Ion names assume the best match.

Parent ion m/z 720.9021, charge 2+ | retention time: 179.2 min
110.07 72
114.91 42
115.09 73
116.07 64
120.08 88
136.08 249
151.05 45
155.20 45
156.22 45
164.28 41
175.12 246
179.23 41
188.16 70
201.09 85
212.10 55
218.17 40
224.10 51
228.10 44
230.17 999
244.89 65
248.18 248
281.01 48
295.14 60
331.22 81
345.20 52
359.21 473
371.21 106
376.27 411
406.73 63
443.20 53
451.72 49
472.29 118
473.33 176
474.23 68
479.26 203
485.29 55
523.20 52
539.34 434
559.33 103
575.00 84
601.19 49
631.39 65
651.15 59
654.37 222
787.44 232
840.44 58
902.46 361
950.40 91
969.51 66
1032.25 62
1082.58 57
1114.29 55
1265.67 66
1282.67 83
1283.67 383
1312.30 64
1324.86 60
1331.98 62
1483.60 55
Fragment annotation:
  136.08 imm Y
  230.17 intact tag
  331.22 a1
  359.21 b1
  376.27 y1
  472.29 b2
  539.34 y2
  559.33 b3
  654.37 y3
  787.44 b5
  902.46 b6
  969.51 y6
  1082.58 y7
Peptide: (+229.16)-EISLDDYK(+229.16), very high, 99%
Modifications: a TMT 6/10/11-plex tag on the N-terminus and a TMT 6/10/11-plex tag on K8; Molecular formula: C59[13C]8H107N11[15N]2O21; Monoisotopic mass: 1439.7914 Da; Error: -1.2 ppm; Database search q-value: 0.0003

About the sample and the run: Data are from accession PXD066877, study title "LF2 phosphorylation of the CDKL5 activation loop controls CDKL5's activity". The sample was obtained from Chlamydomonas reinhardtii. Flagella proteins separated by SDS-PAGE, in-gel trypsin digestion, TMT 6-plex labelling, high-pH reversed-phase fractionation (8 fractions) or Fe-NTA phosphopeptide enrichment; nanoLC C18 on Q Exactive Plus or Orbitrap Fusion. Proteolysis was carried out with trypsin. Fragmentation technique: HCD.